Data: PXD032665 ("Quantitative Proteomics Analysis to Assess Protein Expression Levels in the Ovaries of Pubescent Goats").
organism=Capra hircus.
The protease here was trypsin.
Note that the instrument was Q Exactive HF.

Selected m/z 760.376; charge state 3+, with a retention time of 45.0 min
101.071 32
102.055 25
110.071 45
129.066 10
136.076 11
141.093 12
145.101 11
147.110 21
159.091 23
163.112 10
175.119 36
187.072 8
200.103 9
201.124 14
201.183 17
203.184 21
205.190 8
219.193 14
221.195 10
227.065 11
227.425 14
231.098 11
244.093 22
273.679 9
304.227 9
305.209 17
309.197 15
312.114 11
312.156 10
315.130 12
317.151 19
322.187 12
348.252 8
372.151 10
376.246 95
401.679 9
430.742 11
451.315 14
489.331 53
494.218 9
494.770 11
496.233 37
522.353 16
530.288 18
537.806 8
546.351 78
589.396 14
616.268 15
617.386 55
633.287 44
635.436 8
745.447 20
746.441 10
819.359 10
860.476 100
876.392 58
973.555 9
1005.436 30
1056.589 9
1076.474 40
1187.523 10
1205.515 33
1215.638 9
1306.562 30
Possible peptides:
- (itraq8)-ALGAQDLTEAEGWHC(pam)FR | good, 90%
Modifications: an iTRAQ 8-plex tag on the N-terminus and propionamide on C15 | Elemental formula: C93[13C]7H151N28[15N]O30S | Matched intensity: 76% | Cleavages seen: 16 of 16 | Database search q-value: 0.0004 | Protein match: diamine N-acetyltransferase (SAT2, A0A452DXA2) | Species: Capra hircus | Neutral mass: 2278.106 Da
Assigned peaks: 175.119: y1, 322.187: y2, 496.233: y3, 633.287: y4, 317.151: y4^2, 819.359: y5, 876.392: y6, 1005.436: y7, 1076.474: y8, 1205.515: y9, 1306.562: y10, 376.246: b1, 489.331: b2, 546.351: b3, 617.386: b4, 745.447: b5, 860.476: b6, 973.555: b7, 616.268: y4-17, 401.679: y5-17^2, 494.218: y7-18^2, 1187.523: y9-18, 1056.589: b8-18, 348.252: a1, 589.396: a4, 129.066: GA internal, 187.072: EG internal, 200.103: AQ internal, 231.098: TE internal, 244.093: QD internal, 312.114: HC(pam) internal, 315.130: AQD internal, 372.151: GAQD internal, 101.071: Imm-Q, 102.055: Imm-E, 110.071: Imm-H, 159.091: Imm-W